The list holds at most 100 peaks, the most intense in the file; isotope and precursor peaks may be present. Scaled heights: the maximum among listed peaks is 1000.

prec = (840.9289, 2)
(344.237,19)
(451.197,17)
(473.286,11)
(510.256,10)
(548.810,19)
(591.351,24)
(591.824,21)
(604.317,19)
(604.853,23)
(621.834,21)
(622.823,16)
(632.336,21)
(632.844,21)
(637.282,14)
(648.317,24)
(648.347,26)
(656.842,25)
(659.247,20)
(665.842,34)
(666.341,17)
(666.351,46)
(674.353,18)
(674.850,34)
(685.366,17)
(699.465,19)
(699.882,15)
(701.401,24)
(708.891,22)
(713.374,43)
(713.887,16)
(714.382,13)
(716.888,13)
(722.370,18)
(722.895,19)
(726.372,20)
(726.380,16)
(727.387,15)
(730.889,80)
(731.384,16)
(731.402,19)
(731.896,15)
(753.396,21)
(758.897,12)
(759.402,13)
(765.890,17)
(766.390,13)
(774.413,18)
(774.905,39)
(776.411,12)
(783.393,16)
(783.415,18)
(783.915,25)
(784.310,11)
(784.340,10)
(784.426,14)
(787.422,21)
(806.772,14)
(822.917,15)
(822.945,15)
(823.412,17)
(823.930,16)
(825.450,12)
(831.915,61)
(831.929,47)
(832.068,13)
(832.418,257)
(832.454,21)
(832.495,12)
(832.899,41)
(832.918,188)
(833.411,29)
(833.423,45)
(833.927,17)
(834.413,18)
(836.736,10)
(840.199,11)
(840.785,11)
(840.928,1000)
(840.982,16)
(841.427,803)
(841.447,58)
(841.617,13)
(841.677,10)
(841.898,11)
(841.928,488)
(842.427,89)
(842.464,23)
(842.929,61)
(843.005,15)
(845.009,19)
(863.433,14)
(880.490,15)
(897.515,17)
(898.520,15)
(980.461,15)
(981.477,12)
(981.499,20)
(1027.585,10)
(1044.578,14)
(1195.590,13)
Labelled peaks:
784.340: y7
980.461: y9 +PV
1195.590: y11 +SK
726.372: y13²⁺ +QK
701.401: b6
897.515: b8 +PV
1044.578: b9 +F
674.353: b12²⁺ +SES
730.889: b13²⁺ +L
774.413: b14²⁺ +S
880.490: b8-NH3
621.834: b11-H2O²⁺
665.842: b12-NH3²⁺
722.370: b13-NH3²⁺
765.890: b14-NH3²⁺
831.915: precursor-H2O²⁺
832.418: precursor-NH3²⁺
840.928: precursor²⁺
666.341: b12-NH3²⁺ M+1
766.390: b14-NH3²⁺ M+1
841.427: precursor²⁺ M+1
898.520: b8 M+1
Top candidate: QTQKSKPVFSESLSD 99%
Mods: none | Elemental formula: C72H117N19O27 | Calculated mass: 1679.8366 Da | Matched intensity: 52% | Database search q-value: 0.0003 | Observed mass: 1679.843 Da | Residues whose order the peaks leave open: Q1-T2, Q3-K4, S5-K6, P7-V8, S10-S12

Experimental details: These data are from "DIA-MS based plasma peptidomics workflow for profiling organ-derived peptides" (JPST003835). Sample origin: Mus musculus. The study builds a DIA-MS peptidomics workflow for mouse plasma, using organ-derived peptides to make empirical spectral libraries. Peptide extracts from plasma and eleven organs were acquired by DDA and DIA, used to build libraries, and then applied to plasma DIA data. Measurement was carried out with no protease digestion. Acquisition instrument: timsTOF HT.